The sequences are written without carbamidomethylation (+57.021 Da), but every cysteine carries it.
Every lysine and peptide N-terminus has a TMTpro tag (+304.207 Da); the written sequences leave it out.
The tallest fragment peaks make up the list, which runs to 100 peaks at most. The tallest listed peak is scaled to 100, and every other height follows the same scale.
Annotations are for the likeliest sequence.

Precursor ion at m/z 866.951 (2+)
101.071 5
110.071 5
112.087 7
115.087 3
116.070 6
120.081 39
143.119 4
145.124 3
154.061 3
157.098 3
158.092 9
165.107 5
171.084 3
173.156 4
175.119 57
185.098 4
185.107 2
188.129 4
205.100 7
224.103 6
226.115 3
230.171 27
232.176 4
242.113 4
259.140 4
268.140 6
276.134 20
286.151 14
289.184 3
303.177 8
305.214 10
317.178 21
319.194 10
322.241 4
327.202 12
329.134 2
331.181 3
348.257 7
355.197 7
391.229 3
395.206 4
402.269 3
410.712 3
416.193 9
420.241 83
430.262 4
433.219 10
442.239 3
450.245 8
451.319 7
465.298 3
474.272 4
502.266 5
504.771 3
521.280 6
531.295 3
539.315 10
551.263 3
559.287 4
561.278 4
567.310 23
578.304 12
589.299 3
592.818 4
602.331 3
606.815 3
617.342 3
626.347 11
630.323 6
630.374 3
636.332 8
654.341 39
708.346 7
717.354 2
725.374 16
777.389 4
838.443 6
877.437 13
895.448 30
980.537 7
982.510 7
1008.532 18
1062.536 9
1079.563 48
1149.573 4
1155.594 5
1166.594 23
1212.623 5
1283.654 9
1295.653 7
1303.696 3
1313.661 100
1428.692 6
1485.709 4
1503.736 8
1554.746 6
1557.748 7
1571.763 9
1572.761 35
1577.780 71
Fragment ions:
y1 +R	175.119
y2 +Q	303.177
y3 +F	450.245
y4 +A	521.280
y5 +G	578.304
y6 +F	725.374
y9 +SGI	982.510
y10 +P	1079.563
y11 +S	1166.594
y12 +F	1313.661
b1 +D	420.241
b2 +F	567.310
b3 +S	654.341
b6 +PSG	895.448
b7 +I	1008.532
b8 +F	1155.594
b9 +G	1212.623
b10 +A	1283.654
y1-NH3	158.092
y2-NH3	286.151
y3-NH3	433.219
y5-NH3	561.278
y6-NH3	708.346
y10-NH3	1062.536
y11-NH3	1149.573
y12-H2O	1295.653
b3-H2O	636.332
b6-H2O	877.437
a2	539.315
a3	626.347
a7	980.537
internal PSG-H2O	224.103
internal PSG	242.113
internal FQ	276.134
internal PSGI	355.197
internal PSGIF	502.266
internal PSGIFG	559.287
immonium Q	101.071
immonium R-NH3	112.087
immonium F	120.081
whole tag	305.214
Ranking: {"DFSPSGIFGAFQR": "almost certain"}
Modified residues: only the fixed ones | Chemical formula: C74[13C]7H118N18[15N]2O22 | Calculated monoisotopic mass: 1731.8905 Da | Explained intensity: 65% | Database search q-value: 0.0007 | From protein: ATP synthase F(0) complex subunit f, mitochondrial (ATP5MF, P56134) | Residues: 34-46 | Species: Homo sapiens | Observed mass: 1731.887 Da

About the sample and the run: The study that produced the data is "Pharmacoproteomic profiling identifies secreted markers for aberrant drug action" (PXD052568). The sample is from Homo sapiens. Experimental condition: strain: HepaRG. The protease used was trypsin.